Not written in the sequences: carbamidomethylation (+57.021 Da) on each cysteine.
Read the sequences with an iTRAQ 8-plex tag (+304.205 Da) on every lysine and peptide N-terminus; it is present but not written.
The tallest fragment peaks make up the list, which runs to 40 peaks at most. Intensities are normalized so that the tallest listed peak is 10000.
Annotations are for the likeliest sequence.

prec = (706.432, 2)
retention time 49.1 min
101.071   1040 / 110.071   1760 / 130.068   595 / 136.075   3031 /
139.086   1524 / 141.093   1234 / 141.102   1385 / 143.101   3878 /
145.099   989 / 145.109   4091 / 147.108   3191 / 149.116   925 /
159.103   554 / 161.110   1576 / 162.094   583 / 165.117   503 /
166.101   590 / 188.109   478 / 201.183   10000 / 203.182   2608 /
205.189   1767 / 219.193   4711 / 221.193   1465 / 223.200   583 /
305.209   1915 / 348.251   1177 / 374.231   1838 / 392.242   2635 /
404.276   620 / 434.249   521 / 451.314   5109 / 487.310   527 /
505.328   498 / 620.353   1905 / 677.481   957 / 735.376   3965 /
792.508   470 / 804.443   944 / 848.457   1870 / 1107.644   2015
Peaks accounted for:
mz,ion
451.314,y1 +K
677.481,y3 +LI
792.508,y4 +D
392.242,b1 +S
505.328,b2 +I
620.353,b3 +D
735.376,b4 +D
848.457,b5 +L
487.310,b2-H2O
305.209,whole tag
Assignment: SIDDLIK 25% / SIDDIIK 25% / SLDDLLK 25% / SLDDIIK 25%
Mass alone cannot separate the I and L versions.

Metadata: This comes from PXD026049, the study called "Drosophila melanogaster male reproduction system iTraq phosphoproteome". Biological source: Drosophila melanogaster. Enzyme used for proteolysis: trypsin. For these measurements the instrument was Q Exactive HF and fragmentation was done by HCD.